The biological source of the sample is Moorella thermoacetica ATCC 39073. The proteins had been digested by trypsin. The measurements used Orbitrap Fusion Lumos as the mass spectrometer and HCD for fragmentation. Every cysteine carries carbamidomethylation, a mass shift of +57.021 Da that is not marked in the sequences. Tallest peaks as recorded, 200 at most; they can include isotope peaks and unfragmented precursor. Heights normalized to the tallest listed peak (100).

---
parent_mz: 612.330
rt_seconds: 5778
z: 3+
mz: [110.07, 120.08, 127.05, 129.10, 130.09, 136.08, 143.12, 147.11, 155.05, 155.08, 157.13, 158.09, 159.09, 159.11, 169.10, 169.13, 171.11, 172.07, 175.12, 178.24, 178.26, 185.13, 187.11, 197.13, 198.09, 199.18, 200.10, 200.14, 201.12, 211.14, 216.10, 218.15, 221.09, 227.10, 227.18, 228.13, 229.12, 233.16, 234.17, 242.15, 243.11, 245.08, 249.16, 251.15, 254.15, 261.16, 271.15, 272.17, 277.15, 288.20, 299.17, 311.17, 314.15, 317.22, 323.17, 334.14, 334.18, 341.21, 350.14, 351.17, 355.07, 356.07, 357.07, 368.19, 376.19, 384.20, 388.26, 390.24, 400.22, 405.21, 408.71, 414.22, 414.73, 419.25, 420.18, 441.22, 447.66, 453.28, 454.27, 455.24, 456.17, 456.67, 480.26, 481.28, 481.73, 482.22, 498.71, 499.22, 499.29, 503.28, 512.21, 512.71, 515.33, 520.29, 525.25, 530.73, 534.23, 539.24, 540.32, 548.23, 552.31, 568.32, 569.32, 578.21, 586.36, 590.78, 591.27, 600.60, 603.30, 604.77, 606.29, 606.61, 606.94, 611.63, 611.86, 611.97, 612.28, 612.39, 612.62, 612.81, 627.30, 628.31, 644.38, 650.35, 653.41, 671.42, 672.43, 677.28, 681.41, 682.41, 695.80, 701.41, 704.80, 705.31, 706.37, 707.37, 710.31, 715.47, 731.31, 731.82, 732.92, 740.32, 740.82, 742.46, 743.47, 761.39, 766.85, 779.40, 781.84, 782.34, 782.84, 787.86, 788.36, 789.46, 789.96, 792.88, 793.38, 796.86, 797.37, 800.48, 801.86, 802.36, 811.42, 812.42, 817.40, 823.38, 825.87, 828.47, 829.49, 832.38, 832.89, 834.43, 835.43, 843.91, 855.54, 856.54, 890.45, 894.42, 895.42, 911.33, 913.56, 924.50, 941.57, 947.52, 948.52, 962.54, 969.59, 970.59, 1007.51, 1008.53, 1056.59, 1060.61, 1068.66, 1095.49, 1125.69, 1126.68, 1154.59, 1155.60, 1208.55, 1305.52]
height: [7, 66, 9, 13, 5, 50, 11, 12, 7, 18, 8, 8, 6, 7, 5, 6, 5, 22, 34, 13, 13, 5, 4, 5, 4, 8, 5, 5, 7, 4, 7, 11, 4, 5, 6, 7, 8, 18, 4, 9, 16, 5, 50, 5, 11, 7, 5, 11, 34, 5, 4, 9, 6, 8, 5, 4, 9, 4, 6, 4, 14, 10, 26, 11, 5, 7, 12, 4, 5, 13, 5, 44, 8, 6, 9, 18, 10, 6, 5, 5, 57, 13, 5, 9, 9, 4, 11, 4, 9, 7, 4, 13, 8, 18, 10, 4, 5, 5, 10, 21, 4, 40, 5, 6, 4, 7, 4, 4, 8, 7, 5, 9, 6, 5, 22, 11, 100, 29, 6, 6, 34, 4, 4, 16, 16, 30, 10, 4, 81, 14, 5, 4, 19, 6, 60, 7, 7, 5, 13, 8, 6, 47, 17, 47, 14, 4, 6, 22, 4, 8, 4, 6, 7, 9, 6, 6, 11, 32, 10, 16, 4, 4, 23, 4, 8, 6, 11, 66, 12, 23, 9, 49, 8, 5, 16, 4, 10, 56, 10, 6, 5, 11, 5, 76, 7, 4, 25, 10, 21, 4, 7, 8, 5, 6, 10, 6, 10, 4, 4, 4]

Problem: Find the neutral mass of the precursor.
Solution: 1833.968 Da. Working: subtract the proton mass 1.00728 from the m/z, then multiply by 3.

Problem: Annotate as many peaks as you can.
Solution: 147.11 = y1 +K | 218.15 = y2 +A | 317.22 = y3 +V | 159.11 = y3++ | 388.26 = y4 +A | 503.28 = y5 +D | 650.35 = y6 +F | 779.40 = y7 +E | 894.42 = y8 +D | 1007.51 = y9 +L | 271.15 = b2 +NR | 455.24 = b4 +PS | 568.32 = b5 +I | 681.41 = b6 +L | 828.47 = b7 +F | 1056.59 = b9 +LD | 129.10 = y1-H2O | 130.09 = y1-NH3 | 200.14 = y2-H2O | 201.12 = y2-NH3 | 761.39 = y7-H2O | 540.32 = a5 | 653.41 = a6 | 800.48 = a7 | 242.15 = int. AVA | 334.14 = int. FDA | 376.19 = int. FLD | 120.08 = imm(F) | 569.32 = b5 M+1 | 682.41 = b6 M+1 | 895.42 = y8 M+1

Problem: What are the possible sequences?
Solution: {"NRPSILFLDEFDAVAK": "secure"}

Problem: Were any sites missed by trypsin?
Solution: None were missed.

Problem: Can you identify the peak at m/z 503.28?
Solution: m/z 503.28 is labelled y5, which refers to the last 5 residues (DAVAK), charge 1+.

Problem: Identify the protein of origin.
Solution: AAA ATPase (Moth_0291, Q2RLR4), residues 178 to 193.

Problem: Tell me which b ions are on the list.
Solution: b2, b4, b5, b6, b7 and b9.